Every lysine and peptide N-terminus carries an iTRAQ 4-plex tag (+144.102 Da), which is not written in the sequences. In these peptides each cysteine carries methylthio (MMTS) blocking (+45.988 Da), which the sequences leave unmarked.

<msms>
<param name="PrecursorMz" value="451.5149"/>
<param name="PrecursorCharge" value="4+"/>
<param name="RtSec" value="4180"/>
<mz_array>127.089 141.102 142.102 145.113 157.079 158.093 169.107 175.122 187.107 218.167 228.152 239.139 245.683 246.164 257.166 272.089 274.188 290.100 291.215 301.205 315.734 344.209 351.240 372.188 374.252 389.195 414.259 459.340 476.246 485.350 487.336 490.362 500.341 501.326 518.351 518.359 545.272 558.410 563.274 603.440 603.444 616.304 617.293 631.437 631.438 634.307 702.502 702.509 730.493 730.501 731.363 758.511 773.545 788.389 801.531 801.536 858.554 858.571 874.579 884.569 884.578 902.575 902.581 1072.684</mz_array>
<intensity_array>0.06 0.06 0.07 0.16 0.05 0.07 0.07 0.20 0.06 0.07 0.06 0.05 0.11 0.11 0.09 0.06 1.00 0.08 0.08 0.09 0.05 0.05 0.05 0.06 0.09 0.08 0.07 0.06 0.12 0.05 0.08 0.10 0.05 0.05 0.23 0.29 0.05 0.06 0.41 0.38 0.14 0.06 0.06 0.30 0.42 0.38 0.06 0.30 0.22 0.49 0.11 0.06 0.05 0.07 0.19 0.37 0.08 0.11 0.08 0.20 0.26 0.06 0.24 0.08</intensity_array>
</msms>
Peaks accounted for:
* 274.188 = y2
* 730.501 = b4
* 631.438 = b3
* 563.274 = y5
* 634.307 = y6
* 801.536 = b5
* 702.509 = a4
* 884.578 = b6-H2O
* 902.581 = b6
* 518.351 = b2
* 175.122 = y1
* 603.444 = a3
* 476.246 = y4
* 731.363 = y7
* 490.362 = a2
* 1072.684 = b8
* 788.389 = y8
* 158.093 = y1-NH3
* 617.293 = y6-NH3
* 372.188 = y3-NH3
* 616.304 = y6-H2O
* 485.350 = int. KIV
* 500.341 = b2-H2O
* 773.545 = a5
* 501.326 = b2-NH3
* 545.272 = y5-H2O
Call: TKIVATLGPASSDVR
How sure: 99%
Close rivals: none
Elemental formula: C73[13C]6H139N21[15N]2O24 | Monoisotopic mass: 1802.0505 Da | Error: -11.1 ppm | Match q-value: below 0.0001 | Protein match: Pyruvate kinase (pyk, A0A2W1K120) | Location: 5-19 | Species: Acidithiobacillus ferrooxidans | Observed mass: 1802.030 Da

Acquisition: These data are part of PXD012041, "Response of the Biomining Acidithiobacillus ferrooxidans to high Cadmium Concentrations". Species sampled: Acidithiobacillus ferrooxidans ATCC 53993. The sample: strain: ATCC 53993; material: cells; itraq mix: control (114), adapted to 100 mM CdSO4 (115), 60 min shock in 75 mM CdSO4 (116). Proteins were proteolysed with trypsin. Instrument of acquisition: TripleTOF 5600.